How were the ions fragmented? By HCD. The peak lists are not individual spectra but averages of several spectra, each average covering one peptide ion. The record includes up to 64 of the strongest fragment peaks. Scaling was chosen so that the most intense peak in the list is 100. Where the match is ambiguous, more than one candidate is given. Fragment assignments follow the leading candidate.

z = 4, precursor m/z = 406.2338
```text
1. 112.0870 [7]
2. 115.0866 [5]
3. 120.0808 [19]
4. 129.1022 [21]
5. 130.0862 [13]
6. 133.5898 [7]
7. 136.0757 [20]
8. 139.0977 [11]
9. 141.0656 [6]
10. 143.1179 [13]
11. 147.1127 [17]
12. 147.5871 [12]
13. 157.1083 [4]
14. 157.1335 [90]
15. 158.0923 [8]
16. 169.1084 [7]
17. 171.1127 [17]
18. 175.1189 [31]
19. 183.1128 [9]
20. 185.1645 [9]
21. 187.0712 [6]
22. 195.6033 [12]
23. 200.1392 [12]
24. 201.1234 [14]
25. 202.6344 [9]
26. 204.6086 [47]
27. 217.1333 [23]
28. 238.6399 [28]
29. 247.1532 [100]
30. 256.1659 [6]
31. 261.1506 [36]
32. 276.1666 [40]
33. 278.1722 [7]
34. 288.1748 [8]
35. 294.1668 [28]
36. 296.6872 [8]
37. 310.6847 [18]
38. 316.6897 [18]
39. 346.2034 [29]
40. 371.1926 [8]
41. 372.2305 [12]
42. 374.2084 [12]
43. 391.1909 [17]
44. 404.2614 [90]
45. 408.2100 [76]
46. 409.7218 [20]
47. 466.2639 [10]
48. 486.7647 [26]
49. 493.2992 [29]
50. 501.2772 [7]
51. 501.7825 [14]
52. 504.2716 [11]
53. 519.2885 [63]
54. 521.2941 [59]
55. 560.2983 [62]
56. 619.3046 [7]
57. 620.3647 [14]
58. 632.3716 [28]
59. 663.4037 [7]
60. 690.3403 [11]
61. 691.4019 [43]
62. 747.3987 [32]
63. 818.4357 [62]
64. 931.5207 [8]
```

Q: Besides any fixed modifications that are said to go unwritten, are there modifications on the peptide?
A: No modification to report.

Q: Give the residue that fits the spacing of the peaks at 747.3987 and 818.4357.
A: A difference of 71.0370 is observed; it matches alanine (A), residue mass 71.0371.

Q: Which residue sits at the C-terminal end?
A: Lysine [K].

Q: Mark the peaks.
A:
m/z 112.0870: immonium R-NH3
m/z 129.1022: y1-H2O
m/z 130.0862: y1-NH3
m/z 143.1179: internal-VA-CO
m/z 147.1127: y1
m/z 147.5871: b2^2+
m/z 171.1127: internal-VA
m/z 187.0712: internal-AD
m/z 195.6033: b3-H2O^2+
m/z 202.6344: y3^2+
m/z 204.6086: b3^2+
m/z 256.1659: internal-AIA
m/z 261.1506: b4^2+
m/z 294.1668: b2
m/z 310.6847: b5^2+
m/z 316.6897: y5^2+
m/z 346.2034: b6^2+
m/z 371.1926: internal-AIAD
m/z 404.2614: y3
m/z 408.2100: b3
m/z 409.7218: y7^2+
m/z 466.2639: y8^2+
m/z 493.2992: a4
m/z 501.2772: y4-H2O
m/z 501.7825: y9^2+
m/z 504.2716: b4-NH3
m/z 519.2885: y4
m/z 521.2941: b4
m/z 620.3647: b5
m/z 632.3716: y5
m/z 663.4037: a6
m/z 691.4019: b6
m/z 747.3987: y6
m/z 818.4357: y7
m/z 931.5207: y8

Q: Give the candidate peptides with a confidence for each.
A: RHNIVAIADIDTRK (99%)

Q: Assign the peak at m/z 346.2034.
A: The annotation at m/z 346.2034 is b6^2+, which stands for the first 6 residues (RHNIVA), charge 2+.